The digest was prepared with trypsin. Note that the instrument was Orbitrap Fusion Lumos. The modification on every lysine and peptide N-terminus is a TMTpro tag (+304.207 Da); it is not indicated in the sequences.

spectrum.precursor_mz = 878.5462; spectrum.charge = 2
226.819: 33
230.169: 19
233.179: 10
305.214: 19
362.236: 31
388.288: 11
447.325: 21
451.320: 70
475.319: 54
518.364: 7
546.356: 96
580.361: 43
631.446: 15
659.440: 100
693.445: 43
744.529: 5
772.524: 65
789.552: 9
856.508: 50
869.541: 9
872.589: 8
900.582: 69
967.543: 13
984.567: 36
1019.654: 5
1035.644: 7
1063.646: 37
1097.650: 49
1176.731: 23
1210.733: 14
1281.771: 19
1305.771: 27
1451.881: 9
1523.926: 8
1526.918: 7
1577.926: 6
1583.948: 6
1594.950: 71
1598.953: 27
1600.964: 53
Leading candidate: GIAILQYLEK, 99%
Modifications: only the fixed ones
Calculated mass: 1755.0792 Da
Explained intensity: 77%
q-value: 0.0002
Measured neutral mass: 1755.078 Da
Marked peaks:
mz,ion
451.320,y1
580.361,y2
693.445,y3
856.508,y4
984.567,y5
1097.650,y6
1210.733,y7
1281.771,y8
362.236,b1
475.319,b2
546.356,b3
659.440,b4
772.524,b5
900.582,b6
1063.646,b7
1176.731,b8
1305.771,b9
967.543,y5-NH3
447.325,a2
518.364,a3
631.446,a4
744.529,a5
872.589,a6
1035.644,a7
869.541,parent-H2O²⁺
305.214,tag ion